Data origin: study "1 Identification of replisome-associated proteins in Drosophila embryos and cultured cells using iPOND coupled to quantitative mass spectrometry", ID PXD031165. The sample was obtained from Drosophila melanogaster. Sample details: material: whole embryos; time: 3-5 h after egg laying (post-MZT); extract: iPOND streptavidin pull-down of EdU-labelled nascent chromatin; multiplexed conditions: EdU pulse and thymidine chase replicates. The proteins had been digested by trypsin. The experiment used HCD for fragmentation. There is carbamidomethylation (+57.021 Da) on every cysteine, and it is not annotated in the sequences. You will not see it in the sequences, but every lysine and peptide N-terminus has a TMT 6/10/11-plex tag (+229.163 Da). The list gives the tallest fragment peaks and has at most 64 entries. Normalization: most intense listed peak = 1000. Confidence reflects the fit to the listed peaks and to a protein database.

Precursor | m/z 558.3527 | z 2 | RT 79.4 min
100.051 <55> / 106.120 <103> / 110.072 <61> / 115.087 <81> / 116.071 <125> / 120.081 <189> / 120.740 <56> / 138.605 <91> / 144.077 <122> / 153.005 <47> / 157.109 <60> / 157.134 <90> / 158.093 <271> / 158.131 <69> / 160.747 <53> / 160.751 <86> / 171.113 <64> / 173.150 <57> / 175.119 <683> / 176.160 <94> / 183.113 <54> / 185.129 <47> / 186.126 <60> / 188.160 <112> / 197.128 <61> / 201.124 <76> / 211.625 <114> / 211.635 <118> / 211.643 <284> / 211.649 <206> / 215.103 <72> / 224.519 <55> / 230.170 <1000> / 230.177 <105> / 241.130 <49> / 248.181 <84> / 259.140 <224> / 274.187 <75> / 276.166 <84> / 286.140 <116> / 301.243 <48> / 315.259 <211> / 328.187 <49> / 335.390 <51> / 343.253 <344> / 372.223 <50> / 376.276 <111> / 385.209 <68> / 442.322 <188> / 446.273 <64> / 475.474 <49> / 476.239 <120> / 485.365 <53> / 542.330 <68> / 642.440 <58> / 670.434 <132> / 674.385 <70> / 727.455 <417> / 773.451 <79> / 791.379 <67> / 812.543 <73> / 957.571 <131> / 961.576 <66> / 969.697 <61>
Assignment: LVDLGLTR (0.99)
Theoretical neutral mass: 1114.6913 Da; Mass error: -0.4 ppm; Intensity explained: 52%; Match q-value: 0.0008; Protein match: LD24696p (Ar4, Q7JVH6); Taxon: Drosophila melanogaster; Order taken from the database: D3-L4
Ions assigned: y(1)-H2O+ 157.109 | y(1)-NH3+ 158.093 | y(1)+ 175.119 | cleaved tag 230.170 | y(2)-NH3+ 259.140 | y(2)+ 276.166 | internal-DLG 286.140 | a(1)+ 315.259 | internal-VDL 328.187 | b(1)+ 343.253 | y(3)-NH3+ 372.223 | internal-VDLG 385.209 | b(2)+ 442.322 | y(4)+ 446.273 | y(5)-NH3+ 542.330 | a(4)+ 642.440 | b(4)+ 670.434 | y(6)+ 674.385 | b(5)+ 727.455 | y(7)+ 773.451